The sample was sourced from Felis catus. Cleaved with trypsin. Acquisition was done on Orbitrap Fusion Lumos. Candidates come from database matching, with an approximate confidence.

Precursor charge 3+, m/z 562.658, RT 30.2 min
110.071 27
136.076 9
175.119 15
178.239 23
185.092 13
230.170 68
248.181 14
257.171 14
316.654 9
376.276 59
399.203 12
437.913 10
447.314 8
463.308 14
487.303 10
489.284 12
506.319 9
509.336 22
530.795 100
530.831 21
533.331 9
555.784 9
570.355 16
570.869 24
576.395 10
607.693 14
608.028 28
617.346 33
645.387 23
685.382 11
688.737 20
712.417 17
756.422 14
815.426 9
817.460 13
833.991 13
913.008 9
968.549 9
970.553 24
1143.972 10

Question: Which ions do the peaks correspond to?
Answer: {"y(1) +K[+229.1629]": 376.276, "y(2) 2+ +H": 257.171, "y(3) +G": 570.355, "y(4) +D": 685.382, "y(5) +A": 756.422, "b(3) +[+229.1629]-TSA": 489.284, "b(4) +Q": 617.346, "b(6) +IS": 817.460, "b(5)-H2O": 712.417, "imm. H": 110.071, "cleaved tag": 230.170}

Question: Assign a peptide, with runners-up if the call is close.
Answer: {"[+229.1629]-TSAQISLADGHK[+229.1629]": "99%"}

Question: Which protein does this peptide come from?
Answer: von Willebrand factor A domain containing 5A (VWA5A, A0ABI7Z450), residues 212 to 223.

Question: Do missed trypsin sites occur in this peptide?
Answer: No, none.

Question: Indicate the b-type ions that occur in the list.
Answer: b3, b4 and b6.